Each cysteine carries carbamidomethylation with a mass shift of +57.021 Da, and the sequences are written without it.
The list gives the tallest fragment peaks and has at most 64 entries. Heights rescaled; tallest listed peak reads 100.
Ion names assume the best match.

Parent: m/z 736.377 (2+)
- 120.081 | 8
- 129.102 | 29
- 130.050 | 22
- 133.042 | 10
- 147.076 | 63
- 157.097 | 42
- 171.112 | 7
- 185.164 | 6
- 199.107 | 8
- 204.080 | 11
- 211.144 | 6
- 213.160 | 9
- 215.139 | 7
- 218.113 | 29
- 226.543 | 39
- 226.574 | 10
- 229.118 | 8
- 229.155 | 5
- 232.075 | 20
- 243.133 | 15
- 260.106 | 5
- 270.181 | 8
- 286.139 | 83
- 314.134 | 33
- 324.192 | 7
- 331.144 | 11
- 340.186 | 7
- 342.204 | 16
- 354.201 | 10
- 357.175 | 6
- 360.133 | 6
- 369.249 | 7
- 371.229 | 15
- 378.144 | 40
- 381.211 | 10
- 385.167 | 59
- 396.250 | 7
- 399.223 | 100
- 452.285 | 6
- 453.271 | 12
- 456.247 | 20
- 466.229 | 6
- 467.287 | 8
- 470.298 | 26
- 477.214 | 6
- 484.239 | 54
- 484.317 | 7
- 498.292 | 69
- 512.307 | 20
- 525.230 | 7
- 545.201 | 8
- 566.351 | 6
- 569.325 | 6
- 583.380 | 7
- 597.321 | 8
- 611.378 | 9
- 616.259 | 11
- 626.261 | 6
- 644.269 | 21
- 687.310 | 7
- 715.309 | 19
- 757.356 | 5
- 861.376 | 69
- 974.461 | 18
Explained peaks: a(2) 129.102 | y(1)-NH3 130.050 | C(cam) immonium 133.042 | y(1) 147.076 | b(2) 157.097 | int(AV) 171.112 | int(LV-CO) 185.164 | int(PT) 199.107 | int(CA-CO) 204.080 | int(IP) 211.144 | int(LV) 213.160 | int(EL-CO) 215.139 | y(2) 218.113 | int(VE) 229.118 | int(CA) 232.075 | int(EL) 243.133 | int(VC) 260.106 | b(3) 286.139 | int(PTD) 314.134 | int(VEL-H2O) 324.192 | int(AVC) 331.144 | int(VEL) 342.204 | y(3)-H2O 360.133 | a(4) 371.229 | y(3) 378.144 | b(4)-H2O 381.211 | b(4) 399.223 | a(5) 470.298 | y(4) 477.214 | int(PTDAV) 484.239 | b(5) 498.292 | a(6) 583.380 | b(6) 611.378 | int(PTDAVC) 644.269 | y(8) 861.376 | y(9) 974.461
Peptide: GVELVIPTDAVCAQ
Estimated probability: 99%
Modified residues: only the fixed ones; Elemental formula: C63H106N16O22S; Backbone bonds with an ion: 9 of 13; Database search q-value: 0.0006; Species: Fervidobacterium changbaicum; Precursor neutral mass: 1470.739 Da

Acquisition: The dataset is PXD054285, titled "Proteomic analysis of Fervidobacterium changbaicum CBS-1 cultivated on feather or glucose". The sample analysed here came from Fervidobacterium changbaicum. Sample conditions: strain: CBS-1; genome: CP026721. Digestion was done with trypsin. Instrument for these spectra: Orbitrap Exploris 480.